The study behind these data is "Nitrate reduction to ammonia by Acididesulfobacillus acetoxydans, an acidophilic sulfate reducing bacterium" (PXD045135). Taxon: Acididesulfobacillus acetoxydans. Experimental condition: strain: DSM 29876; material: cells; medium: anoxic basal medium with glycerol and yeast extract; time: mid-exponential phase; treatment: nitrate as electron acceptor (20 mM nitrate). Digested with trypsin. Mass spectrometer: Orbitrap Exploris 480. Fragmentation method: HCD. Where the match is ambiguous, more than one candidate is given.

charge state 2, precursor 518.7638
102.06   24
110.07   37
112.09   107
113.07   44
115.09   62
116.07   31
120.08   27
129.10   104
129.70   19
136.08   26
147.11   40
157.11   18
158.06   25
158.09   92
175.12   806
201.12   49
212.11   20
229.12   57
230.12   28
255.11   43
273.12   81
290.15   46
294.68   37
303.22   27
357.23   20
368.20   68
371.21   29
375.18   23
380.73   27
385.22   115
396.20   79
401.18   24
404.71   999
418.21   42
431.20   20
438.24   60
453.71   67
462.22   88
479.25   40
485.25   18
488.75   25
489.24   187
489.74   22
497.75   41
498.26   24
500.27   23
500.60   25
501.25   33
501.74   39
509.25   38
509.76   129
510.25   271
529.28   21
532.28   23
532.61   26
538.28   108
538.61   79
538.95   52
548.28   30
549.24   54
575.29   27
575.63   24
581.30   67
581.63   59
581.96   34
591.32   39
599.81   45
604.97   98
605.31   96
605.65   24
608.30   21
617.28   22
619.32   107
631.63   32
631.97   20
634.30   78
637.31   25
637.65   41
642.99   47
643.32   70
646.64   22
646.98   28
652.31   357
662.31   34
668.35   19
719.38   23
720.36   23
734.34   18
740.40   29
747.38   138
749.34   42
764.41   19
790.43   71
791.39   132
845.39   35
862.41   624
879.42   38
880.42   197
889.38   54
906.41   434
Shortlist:
- IDRYAQDR, 0.99
Elemental formula: C43H69N15O15; Theoretical neutral mass: 1035.5098 Da; Error: +3.2 ppm; Matched intensity: 65%; Measured neutral mass: 1035.513 Da
Assigned peaks: immonium R-NH3 112.09, immonium Y 136.08, y1-H2O+ 157.11, y1-NH3+ 158.09, y1+ 175.12, a2+ 201.12, b2+ 229.12, y2-NH3+ 273.12, y2+ 290.15, a3+ 357.23, b3-NH3+ 368.20, b3+ 385.22, y6-NH3++ 396.20, y3-NH3+ 401.18, y6++ 404.71, y3+ 418.21, y7-NH3++ 453.71, y7++ 462.22, y4+ 489.24, precursor-H2O++ 509.76, precursor-NH3++ 510.25, b4+ 548.28, b5+ 619.32, y5-H2O+ 634.30, y5+ 652.31, b6+ 747.38, y6-NH3+ 791.39, b7+ 862.41, y7-NH3+ 906.41